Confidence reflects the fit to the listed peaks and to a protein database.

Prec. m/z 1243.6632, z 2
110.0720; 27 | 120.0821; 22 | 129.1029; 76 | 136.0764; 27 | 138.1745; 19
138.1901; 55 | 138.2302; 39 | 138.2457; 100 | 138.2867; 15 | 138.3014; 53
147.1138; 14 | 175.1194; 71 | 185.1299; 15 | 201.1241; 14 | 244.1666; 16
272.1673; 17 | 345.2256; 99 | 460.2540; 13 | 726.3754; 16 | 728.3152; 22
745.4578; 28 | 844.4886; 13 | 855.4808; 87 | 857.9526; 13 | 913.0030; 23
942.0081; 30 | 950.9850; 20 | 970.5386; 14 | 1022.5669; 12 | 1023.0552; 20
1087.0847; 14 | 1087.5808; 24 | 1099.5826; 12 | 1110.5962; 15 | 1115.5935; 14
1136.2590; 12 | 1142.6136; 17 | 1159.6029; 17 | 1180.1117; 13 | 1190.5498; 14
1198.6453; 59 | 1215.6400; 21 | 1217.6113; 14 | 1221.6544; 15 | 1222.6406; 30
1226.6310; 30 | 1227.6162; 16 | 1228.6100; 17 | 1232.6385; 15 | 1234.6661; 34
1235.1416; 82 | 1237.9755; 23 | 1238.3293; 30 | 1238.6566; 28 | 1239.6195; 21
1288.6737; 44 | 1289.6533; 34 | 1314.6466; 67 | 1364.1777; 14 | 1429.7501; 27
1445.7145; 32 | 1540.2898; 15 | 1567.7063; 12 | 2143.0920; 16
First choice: GAGISFEDRILEGPAETAIVDAVR, very likely, 90%
Mods: none
Share of listed intensity explained: 32%
Precursor neutral mass: 2485.312 Da
Order not shown by the fragments: G1-E7, R9-L11, G13-E16, T17-V20, A22-V23
Peak identities:
* 175.1194 = y1 +R
* 345.2256 = y3 +AV
* 460.2540 = y4 +D
* 844.4886 = y8
* 1198.6453 = y12
* 855.4808 = y16^2+
* 913.0030 = y17^2+ +D
* 1159.6029 = b11
* 1288.6737 = b12 +E
* 1142.6136 = y21-NH3^2+
* 1234.6661 = precursor-H2O^2+
* 1235.1416 = precursor-NH3^2+
* 120.0821 = Imm-F

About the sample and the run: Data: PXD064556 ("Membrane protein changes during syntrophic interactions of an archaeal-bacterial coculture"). Species in the dataset: Nitratidesulfovibrio vulgaris str. Hildenborough and Methanococcus maripaludis S2. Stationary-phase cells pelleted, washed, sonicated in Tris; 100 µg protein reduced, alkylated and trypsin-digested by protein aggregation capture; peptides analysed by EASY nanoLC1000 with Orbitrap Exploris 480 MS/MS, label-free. Experimental condition: material: whole cells; medium: CCMA medium, anaerobic, 37 °C; time: stationary phase. The proteins were cleaved with trypsin. The spectra come from Orbitrap Exploris 480, and fragmentation was by HCD.